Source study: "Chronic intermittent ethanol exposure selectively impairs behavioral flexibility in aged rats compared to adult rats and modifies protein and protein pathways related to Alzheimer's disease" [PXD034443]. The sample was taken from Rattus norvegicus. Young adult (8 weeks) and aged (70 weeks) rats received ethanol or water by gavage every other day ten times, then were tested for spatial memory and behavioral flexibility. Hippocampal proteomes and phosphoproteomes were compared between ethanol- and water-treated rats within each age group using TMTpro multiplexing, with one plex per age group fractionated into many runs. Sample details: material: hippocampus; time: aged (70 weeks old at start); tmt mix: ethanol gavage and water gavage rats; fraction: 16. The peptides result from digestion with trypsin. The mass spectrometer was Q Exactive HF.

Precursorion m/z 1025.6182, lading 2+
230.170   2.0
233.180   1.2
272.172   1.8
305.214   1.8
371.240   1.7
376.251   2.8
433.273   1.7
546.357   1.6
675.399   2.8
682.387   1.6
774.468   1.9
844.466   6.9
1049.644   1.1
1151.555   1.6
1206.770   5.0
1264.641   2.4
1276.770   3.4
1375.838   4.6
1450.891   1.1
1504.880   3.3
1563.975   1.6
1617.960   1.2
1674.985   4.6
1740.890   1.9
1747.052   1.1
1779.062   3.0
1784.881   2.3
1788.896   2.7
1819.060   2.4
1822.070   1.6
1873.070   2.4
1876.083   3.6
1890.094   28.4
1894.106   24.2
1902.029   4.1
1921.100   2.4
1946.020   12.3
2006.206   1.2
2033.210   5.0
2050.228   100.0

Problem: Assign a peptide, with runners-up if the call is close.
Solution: (tmtpro)-AGLEVK(tmtpro)PFITNPR - 0.99

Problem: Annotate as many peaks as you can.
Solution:
- 272.17: y2
- 844.47: y7
- 1276.77: y8
- 1375.84: y9
- 1504.88: y10
- 1617.96: y11
- 1674.99: y12
- 376.25: b1
- 433.27: b2
- 546.36: b3
- 675.40: b4
- 774.47: b5
- 1206.77: b6
- 1450.89: b8
- 1563.98: b9
- 1779.06: b11
- 2050.23: parent
- 305.21: intact tag

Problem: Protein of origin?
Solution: Aspartoacylase (Aspa, Q9R1T5), residues 43 to 55.

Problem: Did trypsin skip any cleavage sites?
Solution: Missed cleavages: none.

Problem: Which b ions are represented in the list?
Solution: b1, b2, b3, b4, b5, b6, b8, b9 and b11.